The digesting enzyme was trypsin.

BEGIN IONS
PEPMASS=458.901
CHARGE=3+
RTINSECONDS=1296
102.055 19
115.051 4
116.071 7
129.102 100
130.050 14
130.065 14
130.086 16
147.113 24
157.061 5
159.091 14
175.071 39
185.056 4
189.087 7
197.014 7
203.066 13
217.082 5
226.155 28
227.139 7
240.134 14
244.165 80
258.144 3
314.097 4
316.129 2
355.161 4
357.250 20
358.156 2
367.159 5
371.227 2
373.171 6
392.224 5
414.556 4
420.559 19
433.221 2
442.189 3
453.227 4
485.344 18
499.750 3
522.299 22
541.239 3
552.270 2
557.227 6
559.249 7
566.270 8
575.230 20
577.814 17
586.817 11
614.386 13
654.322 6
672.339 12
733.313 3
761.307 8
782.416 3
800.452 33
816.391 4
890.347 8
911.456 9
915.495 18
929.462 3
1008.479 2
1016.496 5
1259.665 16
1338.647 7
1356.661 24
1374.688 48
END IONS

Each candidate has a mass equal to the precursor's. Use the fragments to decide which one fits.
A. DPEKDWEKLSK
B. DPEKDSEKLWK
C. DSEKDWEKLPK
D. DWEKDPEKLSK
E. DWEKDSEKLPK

Chosen: C (DSEKDWEKLPK).

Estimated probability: 99%
Interpreted peaks:
147.113: y_1
244.165: y_2
357.250: y_3
485.344: y_4
614.386: y_5
800.452: y_6
915.495: y_7
522.299: y_8++
586.817: y_9++
1259.665: y_10
420.559: y_10+++
203.066: b_2
575.230: b_5
761.307: b_6
890.347: b_7
566.270: b_9++
129.102: y_1-H2O
130.086: y_1-NH3
226.155: y_2-H2O
227.139: y_2-NH3
392.224: y_6-NH3++
577.814: y_9-H2O++
185.056: b_2-H2O
314.097: b_3-H2O
442.189: b_4-H2O
557.227: b_5-H2O
175.071: a_2
733.313: a_6
453.227: p-NH3+++
1374.688: p
189.087: int. SE-CO
217.082: int. SE
240.134: int. EK-H2O
258.144: int. EK
316.129: int. WE
355.161: int. EKD-H2O
371.227: int. EKL
373.171: int. EKD
559.249: int. EKDW
102.055: E immonium
159.091: W immonium